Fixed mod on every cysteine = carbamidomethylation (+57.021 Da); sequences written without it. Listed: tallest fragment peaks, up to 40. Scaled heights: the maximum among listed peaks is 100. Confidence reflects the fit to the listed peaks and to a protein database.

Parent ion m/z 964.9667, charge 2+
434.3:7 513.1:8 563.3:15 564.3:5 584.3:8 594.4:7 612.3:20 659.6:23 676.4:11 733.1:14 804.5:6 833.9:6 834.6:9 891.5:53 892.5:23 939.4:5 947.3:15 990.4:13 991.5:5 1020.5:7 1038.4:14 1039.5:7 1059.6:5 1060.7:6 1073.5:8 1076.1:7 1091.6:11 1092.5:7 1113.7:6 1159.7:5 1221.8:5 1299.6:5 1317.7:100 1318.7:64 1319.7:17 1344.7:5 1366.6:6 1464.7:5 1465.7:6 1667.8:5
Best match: YVSDFPETVSQIEATSR
ID confidence: confident
Formula: C84H129N21O31
Theoretical neutral mass: 1927.9163 Da
Mass error: +1.3 ppm
Matched intensity: 83%
From protein: Peroxisomal membrane protein PEX16 (A0A8W8NBN0)
Fragment assignments:
434.3 7 y4
513.1 8 ?
563.3 15 y5
564.3 5 y5 isotope
584.3 8 a5
594.4 7 b5-H2O
612.3 20 b5
659.6 23 y12++
676.4 11 y6
733.1 14 y13++
804.5 6 y7
833.9 6 y15++
834.6 9 ?
891.5 53 y8
892.5 23 y8 isotope
939.4 5 b8
947.3 15 ?
990.4 13 y9
991.5 5 y9 isotope
1020.5 7 b9-H2O
1038.4 14 b9
1039.5 7 b9 isotope
1059.6 5 ?
1060.7 6 ?
1073.5 8 y10-H2O
1076.1 7 ?
1091.6 11 y10
1092.5 7 y10 isotope
1113.7 6 ?
1159.7 5 ?
1221.8 5 ?
1299.6 5 y12-H2O
1317.7 100 y12
1318.7 64 y12 isotope
1319.7 17 ?
1344.7 5 ?
1366.6 6 b12
1464.7 5 y13
1465.7 6 ?
1667.8 5 b15

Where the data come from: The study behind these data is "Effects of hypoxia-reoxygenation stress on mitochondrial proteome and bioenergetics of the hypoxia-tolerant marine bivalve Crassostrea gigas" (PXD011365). Source species: Magallana gigas. Cleavage enzyme: trypsin. Low-resolution MS/MS; allow 0.5 m/z on fragment masses.